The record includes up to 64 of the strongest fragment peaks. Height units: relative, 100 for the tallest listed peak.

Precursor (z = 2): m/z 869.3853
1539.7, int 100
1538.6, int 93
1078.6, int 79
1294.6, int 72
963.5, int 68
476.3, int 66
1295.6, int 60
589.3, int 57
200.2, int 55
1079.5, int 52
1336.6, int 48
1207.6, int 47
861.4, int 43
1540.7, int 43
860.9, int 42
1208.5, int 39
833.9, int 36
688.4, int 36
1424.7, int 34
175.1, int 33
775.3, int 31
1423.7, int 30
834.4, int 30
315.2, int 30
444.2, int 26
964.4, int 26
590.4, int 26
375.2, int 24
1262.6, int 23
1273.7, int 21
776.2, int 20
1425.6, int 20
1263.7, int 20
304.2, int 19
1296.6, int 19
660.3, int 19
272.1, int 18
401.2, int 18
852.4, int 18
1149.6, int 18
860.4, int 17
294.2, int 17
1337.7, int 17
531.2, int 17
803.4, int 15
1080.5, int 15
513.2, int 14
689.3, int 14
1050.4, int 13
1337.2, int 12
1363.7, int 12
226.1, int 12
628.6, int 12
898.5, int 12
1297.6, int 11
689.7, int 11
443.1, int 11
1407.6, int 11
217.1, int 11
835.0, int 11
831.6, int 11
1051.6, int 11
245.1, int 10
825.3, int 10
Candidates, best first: {"AKDESEDC[+57.0215]DVITAER": 0.99}
Modifications: carbamidomethylation on C8 | Molecular formula: C68H112N20O31S | Bond coverage: 14 of 14 | Protein: Peptidase M24 (Nmar_1724, A9A2U3) | Residues whose order the peaks leave open: none
Peaks accounted for:
y1: 175.1
b2: 200.2
y2: 304.2
b3: 315.2
y3: 375.2
b4: 444.2
y4: 476.3
b5-H2O: 513.2
b5: 531.2
y5: 589.3
y5 13C: 590.4
b6: 660.3
y6: 688.4
y6 13C: 689.3
b7: 775.3
y7: 803.4
y14²⁺: 833.9
parent-H2O²⁺: 860.4
y8: 963.5
y8 13C: 964.4
b9: 1050.4
y9: 1078.6
y9 13C: 1079.5
y10: 1207.6
y10 13C: 1208.5
b11: 1262.6
b11 13C: 1263.7
y11: 1294.6
y11 13C: 1295.6
b12: 1363.7
y12: 1423.7
y13: 1538.6
y13 13C: 1539.7

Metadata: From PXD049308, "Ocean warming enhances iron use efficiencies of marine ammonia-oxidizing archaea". Sample source (organism): Nitrosopumilus maritimus SCM1. The study asks how growth temperature and iron availability interact to shape iron requirements and iron use efficiency in the marine ammonia-oxidizing archaeon Nitrosopumilus maritimus SCM1. Cultures were grown at 23, 27 and 32 °C under low-iron (250 nM) and high-iron (1.25 µM) conditions, and whole-cell proteomes were compared. Experimental condition: strain: SCM1; material: whole cells; medium: trace metal clean medium with 1 mM ammonia. enzyme=trypsin. The instrument in this experiment was Orbitrap Fusion. The fragment scans are low resolution (about ±0.5 m/z).